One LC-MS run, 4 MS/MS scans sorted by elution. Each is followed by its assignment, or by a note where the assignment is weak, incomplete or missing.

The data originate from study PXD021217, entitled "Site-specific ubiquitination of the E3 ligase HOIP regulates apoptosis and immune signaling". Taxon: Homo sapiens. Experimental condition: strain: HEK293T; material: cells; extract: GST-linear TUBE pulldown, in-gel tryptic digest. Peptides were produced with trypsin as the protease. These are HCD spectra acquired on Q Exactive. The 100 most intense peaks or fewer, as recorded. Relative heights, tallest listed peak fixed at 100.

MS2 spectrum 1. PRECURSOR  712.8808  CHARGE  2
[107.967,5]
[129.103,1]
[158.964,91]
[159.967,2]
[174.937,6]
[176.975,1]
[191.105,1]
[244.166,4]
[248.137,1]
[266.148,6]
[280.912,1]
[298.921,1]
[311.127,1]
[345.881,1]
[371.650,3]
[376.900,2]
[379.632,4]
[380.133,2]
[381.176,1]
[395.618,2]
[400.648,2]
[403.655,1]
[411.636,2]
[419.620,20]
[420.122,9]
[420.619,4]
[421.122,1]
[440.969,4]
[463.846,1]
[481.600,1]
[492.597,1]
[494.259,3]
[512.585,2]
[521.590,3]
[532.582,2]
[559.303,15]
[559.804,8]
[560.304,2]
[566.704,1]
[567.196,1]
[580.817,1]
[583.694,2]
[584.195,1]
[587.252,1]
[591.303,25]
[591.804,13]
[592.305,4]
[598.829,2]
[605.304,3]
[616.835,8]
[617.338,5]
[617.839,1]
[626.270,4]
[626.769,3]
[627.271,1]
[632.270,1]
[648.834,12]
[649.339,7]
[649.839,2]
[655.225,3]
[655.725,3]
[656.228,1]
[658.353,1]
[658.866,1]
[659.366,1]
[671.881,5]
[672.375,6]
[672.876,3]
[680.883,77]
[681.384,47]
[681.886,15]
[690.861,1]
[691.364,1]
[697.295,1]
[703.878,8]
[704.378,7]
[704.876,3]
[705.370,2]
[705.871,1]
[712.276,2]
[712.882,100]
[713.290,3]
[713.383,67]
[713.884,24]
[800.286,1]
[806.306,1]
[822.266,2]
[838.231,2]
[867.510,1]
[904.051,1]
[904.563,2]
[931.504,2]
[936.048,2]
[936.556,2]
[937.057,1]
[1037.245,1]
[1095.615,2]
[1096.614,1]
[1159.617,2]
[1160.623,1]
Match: no confident match
Observed mass: 1423.747 Da

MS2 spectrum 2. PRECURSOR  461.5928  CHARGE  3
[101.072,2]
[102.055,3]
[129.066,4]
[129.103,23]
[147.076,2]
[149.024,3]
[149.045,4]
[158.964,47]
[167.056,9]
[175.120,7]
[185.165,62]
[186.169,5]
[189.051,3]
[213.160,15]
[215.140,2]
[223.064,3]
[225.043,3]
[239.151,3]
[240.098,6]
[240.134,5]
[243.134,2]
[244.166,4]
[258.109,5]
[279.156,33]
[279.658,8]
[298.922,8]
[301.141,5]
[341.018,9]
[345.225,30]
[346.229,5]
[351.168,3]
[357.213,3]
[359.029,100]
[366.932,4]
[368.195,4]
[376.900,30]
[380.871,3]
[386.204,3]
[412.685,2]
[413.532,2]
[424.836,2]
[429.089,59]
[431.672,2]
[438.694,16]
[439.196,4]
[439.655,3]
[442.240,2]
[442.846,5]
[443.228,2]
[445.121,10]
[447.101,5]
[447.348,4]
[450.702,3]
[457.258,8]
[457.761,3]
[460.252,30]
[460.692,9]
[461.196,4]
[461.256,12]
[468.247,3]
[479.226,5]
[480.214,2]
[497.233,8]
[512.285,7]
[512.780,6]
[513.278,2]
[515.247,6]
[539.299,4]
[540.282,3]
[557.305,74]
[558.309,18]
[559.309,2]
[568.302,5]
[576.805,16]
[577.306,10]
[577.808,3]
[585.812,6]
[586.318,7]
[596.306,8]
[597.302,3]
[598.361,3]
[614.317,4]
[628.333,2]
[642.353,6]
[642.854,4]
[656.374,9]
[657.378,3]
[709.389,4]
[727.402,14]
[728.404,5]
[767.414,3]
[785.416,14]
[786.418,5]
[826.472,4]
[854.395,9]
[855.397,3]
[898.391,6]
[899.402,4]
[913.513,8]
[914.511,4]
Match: VIEQKEVPN[Deamidated]GLR (98%)
Monoisotopic mass: 1381.7565 Da
Matched intensity: 47%
Backbone bonds with an ion: 8 of 11
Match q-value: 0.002
Observed mass: 1381.757 Da
Stretches of unproven order: E3-Q4, P8-N9, G10-L11
Peak annotations: Imm-Q (101.072), Imm-E (102.055), y1 (175.120), a2 (185.165), a2 13C (186.169), b2 (213.160), int(IE-CO) (215.140), int(EQ-H2O) (240.098), int(IE) (243.134), int(EQ) (258.109), y5²⁺ (279.156), y5²⁺ 13C (279.658), y3 (345.225), y3 13C (346.229), int(KEV) (357.213), int(EQK-H2O) (368.195), int(EQK) (386.204), y4-H2O (442.240), y4-NH3 (443.228), y8²⁺ (457.258), y8²⁺ 13C (457.761), y9-H2O²⁺ (512.285), y9-NH3²⁺ (512.780), y9-NH3²⁺ 13C (513.278), int(EQKE) (515.247), y5-NH3 (540.282), y5 (557.305), y5 13C (558.309), y5 13C2 (559.309), y10-H2O²⁺ (576.805), y10-H2O²⁺ 13C (577.306), y10-H2O²⁺ 13C2 (577.808), y10²⁺ (585.812), y10²⁺ 13C (586.318), b5 (598.361), y11²⁺ (642.353), y11²⁺ 13C (642.854), y6 (656.374), y6 13C (657.378), b6-H2O (709.389), b6 (727.402), b6 13C (728.404), y7-H2O (767.414), y7 (785.416), y7 13C (786.418), b7 (826.472), y8 (913.513), y8 13C (914.511)

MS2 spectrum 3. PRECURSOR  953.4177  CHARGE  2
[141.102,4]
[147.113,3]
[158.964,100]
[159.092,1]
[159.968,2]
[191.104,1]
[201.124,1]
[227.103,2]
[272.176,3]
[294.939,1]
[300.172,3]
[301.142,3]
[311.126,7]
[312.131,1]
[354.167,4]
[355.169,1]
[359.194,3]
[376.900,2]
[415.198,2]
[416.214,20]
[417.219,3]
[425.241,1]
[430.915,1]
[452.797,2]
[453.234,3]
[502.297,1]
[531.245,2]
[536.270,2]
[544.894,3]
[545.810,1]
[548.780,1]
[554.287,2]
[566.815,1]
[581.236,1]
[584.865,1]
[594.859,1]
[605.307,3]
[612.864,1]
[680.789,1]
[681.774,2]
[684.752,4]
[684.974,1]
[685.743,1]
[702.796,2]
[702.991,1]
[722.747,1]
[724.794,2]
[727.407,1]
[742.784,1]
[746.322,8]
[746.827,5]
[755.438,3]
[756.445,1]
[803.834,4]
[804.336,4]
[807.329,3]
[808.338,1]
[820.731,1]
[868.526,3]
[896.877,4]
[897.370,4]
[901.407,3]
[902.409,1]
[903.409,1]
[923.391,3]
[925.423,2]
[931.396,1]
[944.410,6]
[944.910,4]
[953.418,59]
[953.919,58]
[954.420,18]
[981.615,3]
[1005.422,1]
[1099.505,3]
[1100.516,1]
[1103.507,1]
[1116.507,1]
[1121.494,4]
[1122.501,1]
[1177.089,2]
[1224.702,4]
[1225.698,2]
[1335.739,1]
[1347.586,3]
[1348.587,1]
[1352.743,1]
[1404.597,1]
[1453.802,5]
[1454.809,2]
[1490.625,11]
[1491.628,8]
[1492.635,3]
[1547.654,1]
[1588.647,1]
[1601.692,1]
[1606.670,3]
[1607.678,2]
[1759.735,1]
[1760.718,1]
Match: LWDSGPEPTPSWDGPDK plus a sodium ion in place of a proton (+21.982 Da), site not determined (90%)
Observed mass: 1904.821 Da
Peak annotations: y1 (147.113), Imm-W (159.092), a2 (272.176), b2 (300.172), y3 (359.194), b3 (415.198), y4 (416.214), y4 13C (417.219), y5 (531.245), y14²⁺ (746.322), y14²⁺ 13C (746.827), y15²⁺ (803.834), y15²⁺ 13C (804.336), b7 (807.329), b7 13C (808.338), y16²⁺ (896.877), y8 (901.407), y8 13C (902.409), parent-H2O²⁺ (944.410), parent-H2O²⁺ 13C (944.910), parent²⁺ (953.418), parent²⁺ 13C (953.919), parent²⁺ 13C2 (954.420), b9 (1005.422), y10 (1099.505), y10 13C (1100.516), y12 (1347.586), y12 13C (1348.587), y13 (1404.597), b13 (1490.625), b13 13C (1491.628), b13 13C2 (1492.635), b14 (1547.654), y15-H2O (1588.647), y15 (1606.670), y15 13C (1607.678), b16 (1759.735)

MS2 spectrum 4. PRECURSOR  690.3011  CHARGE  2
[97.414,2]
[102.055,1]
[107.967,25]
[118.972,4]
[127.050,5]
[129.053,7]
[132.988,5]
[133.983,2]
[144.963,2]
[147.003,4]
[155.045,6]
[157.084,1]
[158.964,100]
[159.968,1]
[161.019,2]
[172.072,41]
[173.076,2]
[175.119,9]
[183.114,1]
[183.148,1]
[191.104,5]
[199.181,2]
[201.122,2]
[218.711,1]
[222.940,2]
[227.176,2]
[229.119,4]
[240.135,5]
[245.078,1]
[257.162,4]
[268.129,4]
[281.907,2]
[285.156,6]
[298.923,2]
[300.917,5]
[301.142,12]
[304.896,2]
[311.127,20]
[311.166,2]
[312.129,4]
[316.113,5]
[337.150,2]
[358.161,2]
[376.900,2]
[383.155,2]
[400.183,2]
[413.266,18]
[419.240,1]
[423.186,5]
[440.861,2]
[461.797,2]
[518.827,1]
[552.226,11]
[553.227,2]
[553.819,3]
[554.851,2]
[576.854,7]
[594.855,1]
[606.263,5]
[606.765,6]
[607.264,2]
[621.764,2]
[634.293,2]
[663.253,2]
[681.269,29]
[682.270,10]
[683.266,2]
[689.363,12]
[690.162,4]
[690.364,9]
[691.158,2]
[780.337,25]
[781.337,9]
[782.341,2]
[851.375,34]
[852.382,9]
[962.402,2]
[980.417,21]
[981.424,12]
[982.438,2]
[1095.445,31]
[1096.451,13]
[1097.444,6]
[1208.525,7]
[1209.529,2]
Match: GNLDEAVEEC[+45.9877]VR (90%)
Observed mass: 1378.588 Da
Peak annotations: Imm-E (102.055), b2-NH3 (155.045), b2 (172.072), b2 13C (173.076), y1 (175.119), int(LD-CO) (201.122), int(LD) (229.119), int(DE) (245.078), a3 (257.162), b3-NH3 (268.129), b3 (285.156), int(DEA) (316.113), int(LDE) (358.161), b4-NH3 (383.155), b4 (400.183), y3 (423.186), y4 (552.226), y4 13C (553.227), y5-H2O (663.253), y5 (681.269), y5 13C (682.270), y6 (780.337), y6 13C (781.337), y6 13C2 (782.341), y7 (851.375), y7 13C (852.382), y8-H2O (962.402), y8 (980.417), y8 13C (981.424), y9 (1095.445), y9 13C (1096.451), y10 (1208.525), y10 13C (1209.529)